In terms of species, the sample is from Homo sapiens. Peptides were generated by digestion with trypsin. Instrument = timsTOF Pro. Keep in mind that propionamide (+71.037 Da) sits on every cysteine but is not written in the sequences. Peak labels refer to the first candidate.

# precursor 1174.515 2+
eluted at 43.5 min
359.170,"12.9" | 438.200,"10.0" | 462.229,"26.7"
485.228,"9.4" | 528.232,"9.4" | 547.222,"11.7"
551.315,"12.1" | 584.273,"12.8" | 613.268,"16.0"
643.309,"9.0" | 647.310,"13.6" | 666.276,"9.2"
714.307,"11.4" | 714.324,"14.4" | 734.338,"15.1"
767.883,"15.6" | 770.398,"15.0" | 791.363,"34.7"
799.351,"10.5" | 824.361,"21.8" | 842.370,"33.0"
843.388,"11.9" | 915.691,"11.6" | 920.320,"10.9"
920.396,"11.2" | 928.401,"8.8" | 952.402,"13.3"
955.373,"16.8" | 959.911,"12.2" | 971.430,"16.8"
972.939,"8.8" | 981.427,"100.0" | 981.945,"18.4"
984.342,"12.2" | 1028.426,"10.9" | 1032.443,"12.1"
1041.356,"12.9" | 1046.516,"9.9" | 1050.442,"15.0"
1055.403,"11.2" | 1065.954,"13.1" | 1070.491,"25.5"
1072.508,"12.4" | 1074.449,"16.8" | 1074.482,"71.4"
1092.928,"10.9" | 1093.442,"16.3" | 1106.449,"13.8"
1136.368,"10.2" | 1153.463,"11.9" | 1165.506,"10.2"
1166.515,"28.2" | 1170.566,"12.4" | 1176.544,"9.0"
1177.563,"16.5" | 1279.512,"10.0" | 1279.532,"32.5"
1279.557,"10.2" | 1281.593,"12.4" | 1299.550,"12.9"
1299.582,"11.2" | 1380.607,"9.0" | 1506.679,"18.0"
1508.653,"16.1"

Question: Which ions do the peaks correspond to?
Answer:
| m/z | ion |
|---|---|
| 462.229 | y4 |
| 647.310 | y6 |
| 734.338 | y7 |
| 791.363 | y8 |
| 920.396 | y9 |
| 1279.532 | y12 |
| 1506.679 | y15 |
| 981.427 | y19++ |
| 1074.482 | y20++ |
| 613.268 | b5 |
| 714.307 | b6 |
| 842.370 | b7 |
| 1299.582 | b12 |
| 1032.443 | y10-NH3 |
| 972.939 | y19-NH3++ |
| 1065.954 | y20-NH3++ |
| 824.361 | b7-H2O |
| 952.402 | b9-H2O |
| 1281.593 | b12-H2O |
| 359.170 | a3 |
| 1165.506 | precursor-H2O++ |

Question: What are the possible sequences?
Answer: AEWPETQGAVTEEEGSGQSEAR 99%

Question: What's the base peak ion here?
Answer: The ion observed at m/z 981.427 is y19++. It represents the last 19 residues (PETQGAVTEEEGSGQSEAR), charge 2+.

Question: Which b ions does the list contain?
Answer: b5, b6, b7 and b12.

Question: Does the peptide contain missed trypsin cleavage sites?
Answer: Missed sites: 0.

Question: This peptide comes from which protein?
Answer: Ras and Rab interactor 1 (RIN1, Q13671), residues 704 to 725.